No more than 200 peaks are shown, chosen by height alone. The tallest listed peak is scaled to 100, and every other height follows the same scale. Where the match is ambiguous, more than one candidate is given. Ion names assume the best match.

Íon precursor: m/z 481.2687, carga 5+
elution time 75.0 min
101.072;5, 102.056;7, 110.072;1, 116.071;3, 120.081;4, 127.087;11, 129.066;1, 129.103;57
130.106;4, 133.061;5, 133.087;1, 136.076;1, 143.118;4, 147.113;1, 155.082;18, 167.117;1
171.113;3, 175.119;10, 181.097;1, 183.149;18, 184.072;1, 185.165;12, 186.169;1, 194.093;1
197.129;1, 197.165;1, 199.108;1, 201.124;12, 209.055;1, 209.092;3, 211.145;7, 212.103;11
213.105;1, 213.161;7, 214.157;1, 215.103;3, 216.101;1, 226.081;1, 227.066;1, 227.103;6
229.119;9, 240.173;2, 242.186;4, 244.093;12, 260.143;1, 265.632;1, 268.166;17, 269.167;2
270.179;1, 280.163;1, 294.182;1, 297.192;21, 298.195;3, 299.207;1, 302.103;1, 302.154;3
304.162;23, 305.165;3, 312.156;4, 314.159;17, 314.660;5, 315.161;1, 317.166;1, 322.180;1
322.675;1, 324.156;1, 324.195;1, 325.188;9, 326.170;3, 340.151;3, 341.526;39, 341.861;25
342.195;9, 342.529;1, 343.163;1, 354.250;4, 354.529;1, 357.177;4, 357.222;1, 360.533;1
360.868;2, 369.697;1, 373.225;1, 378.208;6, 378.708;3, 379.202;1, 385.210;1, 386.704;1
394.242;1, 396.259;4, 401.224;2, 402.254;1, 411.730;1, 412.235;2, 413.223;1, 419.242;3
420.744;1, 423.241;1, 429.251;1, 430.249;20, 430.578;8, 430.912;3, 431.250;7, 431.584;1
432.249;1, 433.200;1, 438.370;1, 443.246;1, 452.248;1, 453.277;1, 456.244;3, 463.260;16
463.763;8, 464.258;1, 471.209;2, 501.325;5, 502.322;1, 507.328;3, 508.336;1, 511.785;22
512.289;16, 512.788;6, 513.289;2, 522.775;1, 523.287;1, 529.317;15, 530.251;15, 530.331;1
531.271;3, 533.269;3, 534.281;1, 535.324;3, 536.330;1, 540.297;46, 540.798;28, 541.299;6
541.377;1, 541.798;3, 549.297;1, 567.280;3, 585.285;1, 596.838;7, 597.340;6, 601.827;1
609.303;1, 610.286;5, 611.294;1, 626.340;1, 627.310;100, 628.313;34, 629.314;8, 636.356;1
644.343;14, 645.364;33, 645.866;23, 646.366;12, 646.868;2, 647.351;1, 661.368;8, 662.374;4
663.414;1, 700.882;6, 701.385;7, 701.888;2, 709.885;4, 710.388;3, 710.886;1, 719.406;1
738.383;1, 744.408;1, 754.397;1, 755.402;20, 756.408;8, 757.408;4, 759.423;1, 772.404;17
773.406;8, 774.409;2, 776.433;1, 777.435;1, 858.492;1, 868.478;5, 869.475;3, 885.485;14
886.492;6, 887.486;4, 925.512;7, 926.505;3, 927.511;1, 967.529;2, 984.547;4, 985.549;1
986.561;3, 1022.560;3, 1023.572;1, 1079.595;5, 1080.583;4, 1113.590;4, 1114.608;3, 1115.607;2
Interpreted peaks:
- y5, 627.310
- y10^2, 540.297
- y9^3, 341.526
- y5 M+1, 628.313
- y12^2, 645.364
- y10^2 M+1, 540.798
- y9^3 M+1, 341.861
- y2, 304.162
- y12^2 M+1, 645.866
- y9^2, 511.785
- b4, 430.249
- y6, 755.402
- internal-PL-CO, 183.149
- internal-GP, 155.082
- y5^2, 314.159
- b7, 772.404
- internal-PLG, 268.166
- y9^2 M+1, 512.289
- y8^2, 463.260
- b5, 529.317
- y4, 530.251
- b6, 644.343
- b8, 885.485
- internal-LV-CO, 185.165
- internal-VE-CO, 201.124
- y12^2 M+2, 646.366
- internal-DQ, 244.093
- internal-GPG, 212.103
- internal-GP-CO, 127.087
- y1, 175.119
- internal-LGPG, 325.188
- internal-VE, 229.119
- y9^3 M+2, 342.195
- y12^3, 430.578
- y5 M+2, 629.314
- b7 M+1, 773.406
- y8^2 M+1, 463.763
- y6 M+1, 756.408
- y11^2, 596.838
- y8, 925.512
- y13-H2O^2 M+1, 701.385
- b4 M+1, 431.250
- imm. E, 102.056
- internal-PL, 211.145
- internal-LV, 213.161
- b8 M+1, 886.492
- y10^2 M+2, 541.299
- y11^2 M+1, 597.340
- y13-H2O^2, 700.882
- y6^2, 378.208
- y9^2 M+2, 512.788
- internal-EP, 227.103
- y5-NH3, 610.286
- y5^2 M+1, 314.660
- a5, 501.325
- y10, 1079.595
- imm. Q, 101.072
- internal-LK, 242.186
- internal-PGLK, 396.259
- internal-GL-CO, 143.118
- b10, 1113.590
- b9, 984.547
- y6 M+2, 757.408
- internal-DQL, 357.177
- y13^2, 709.885
- internal-GL, 171.113
- internal-MGL, 302.154
- y6^2 M+1, 378.708
- y12^3 M+1, 430.912
- y9, 1022.560
- internal-PLGPGL, 535.324
- y2 M+1, 305.165
- internal-VD, 215.103
- y13^2 M+1, 710.388
- internal-LVDQ, 456.244
- b21^2, 1114.608
- internal-VEP, 326.170
- y10^2 M+3, 541.798
- internal-EP-H2O, 209.092
- y12^2 M+3, 646.868
- internal-PLG M+1, 269.167
- b4-H2O, 412.235
- y10^3 M+1, 360.868
- internal-MGLV, 401.224
- b9-NH3, 967.529
- y13-H2O^2 M+2, 701.888
- y9^2 M+3, 513.289
- b7 M+2, 774.409
- b8^2, 443.246
- y10^3, 360.533
- b7-H2O, 754.397
- b4-NH3, 413.223
- internal-GLK, 299.207
- a4, 402.254
- internal-GLVD, 385.210
- y3, 433.200
- y6-NH3^2, 369.697
- b6-H2O, 626.340
- y9^3 M+3, 342.529
- b9 M+1, 985.549
- y9 M+1, 1023.572
- y5-H2O, 609.303
- y13^2 M+2, 710.886
- internal-EP-CO, 199.108
- internal-VDQ, 343.163
- b2, 260.143
- internal-GLV, 270.179
- internal-LV-CO M+1, 186.169
- y5^2 M+2, 315.161
- y12-H2O^2, 636.356
- internal-GPG M+1, 213.105
- y5-NH3 M+1, 611.294
- b4 M+2, 432.249
- internal-KPPE, 452.248
- b7^2, 386.704
- y14^2, 759.423
- internal-PPE, 324.156
- y6-NH3, 738.383
- b3, 317.166
- internal-PLGPGL M+1, 536.330
- a7, 744.408
- b6^2, 322.675
- y4^2, 265.632
Call: KMGLVDQLVEPLGPGLKPPEER
Match confidence: 99%
Mass error: +1.3 ppm
Matched intensity: 82%
Observed mass: 2401.307 Da

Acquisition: Taxon: Homo sapiens. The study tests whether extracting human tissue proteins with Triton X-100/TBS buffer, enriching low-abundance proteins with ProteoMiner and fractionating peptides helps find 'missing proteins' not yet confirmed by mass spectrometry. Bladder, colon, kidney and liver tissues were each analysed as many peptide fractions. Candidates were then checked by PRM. The sample: material: kidney tissue; method: LC-MS/MS, Q Exactive HF. The protein sample was treated with trypsin for digestion. Fragmented using HCD.